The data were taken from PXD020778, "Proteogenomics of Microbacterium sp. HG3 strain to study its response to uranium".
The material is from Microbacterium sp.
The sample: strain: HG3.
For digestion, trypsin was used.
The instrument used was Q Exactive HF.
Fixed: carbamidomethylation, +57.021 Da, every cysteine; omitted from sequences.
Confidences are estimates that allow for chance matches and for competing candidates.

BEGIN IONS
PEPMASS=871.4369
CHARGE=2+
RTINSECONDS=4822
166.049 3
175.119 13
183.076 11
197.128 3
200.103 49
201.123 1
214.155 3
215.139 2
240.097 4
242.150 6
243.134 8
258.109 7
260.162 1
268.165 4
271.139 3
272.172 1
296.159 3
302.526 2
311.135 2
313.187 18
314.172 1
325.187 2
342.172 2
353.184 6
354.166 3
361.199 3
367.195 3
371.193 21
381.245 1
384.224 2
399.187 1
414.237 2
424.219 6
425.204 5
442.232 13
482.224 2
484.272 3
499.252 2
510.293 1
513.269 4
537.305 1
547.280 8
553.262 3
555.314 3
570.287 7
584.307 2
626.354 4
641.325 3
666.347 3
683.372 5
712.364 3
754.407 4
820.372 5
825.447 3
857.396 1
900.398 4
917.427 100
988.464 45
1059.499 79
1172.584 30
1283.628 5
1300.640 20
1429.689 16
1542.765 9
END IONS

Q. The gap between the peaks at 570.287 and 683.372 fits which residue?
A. Observed difference: 113.085. Matching residue: leucine or isoleucine (L/I). Residue mass: 113.084.

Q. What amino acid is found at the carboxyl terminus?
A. Arginine (R)

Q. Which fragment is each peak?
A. 175.119 = y1, 361.199 = y2, 547.280 = y3, 820.372 = y6, 917.427 = y7, 988.464 = y8, 1059.499 = y9, 1172.584 = y10, 1300.640 = y11, 1429.689 = y12, 1542.765 = y13, 200.103 = b2, 313.187 = b3, 442.232 = b4, 570.287 = b5, 683.372 = b6, 754.407 = b7, 825.447 = b8, 900.398 = y7-NH3, 1283.628 = y11-NH3, 183.076 = b2-NH3, 296.159 = b3-NH3, 424.219 = b4-H2O, 425.204 = b4-NH3, 553.262 = b5-NH3, 666.347 = b6-NH3, 414.237 = a4, 214.155 = internal QL-CO, 215.139 = internal LE-CO, 240.097 = internal EQ-H2O, 242.150 = internal QL, 243.134 = internal LE, 258.109 = internal EQ, 353.184 = internal QLE-H2O, 371.193 = internal QLE, 384.224 = internal QIAA, 499.252 = internal QLEQ

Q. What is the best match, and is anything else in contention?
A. AQLEQIAAPGSEWWR
Confidence in the match: 99%

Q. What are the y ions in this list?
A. y1, y2, y3, y6, y7, y8, y9, y10, y11, y12 and y13.

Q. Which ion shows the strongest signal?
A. That's y7 at m/z 917.427, in other words the last 7 residues (PGSEWWR), charge 1+.

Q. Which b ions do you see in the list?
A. b2, b3, b4, b5, b6, b7 and b8.

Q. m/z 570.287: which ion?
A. m/z 570.287 corresponds to b5, i.e. the first 5 residues (AQLEQ), charge 1+.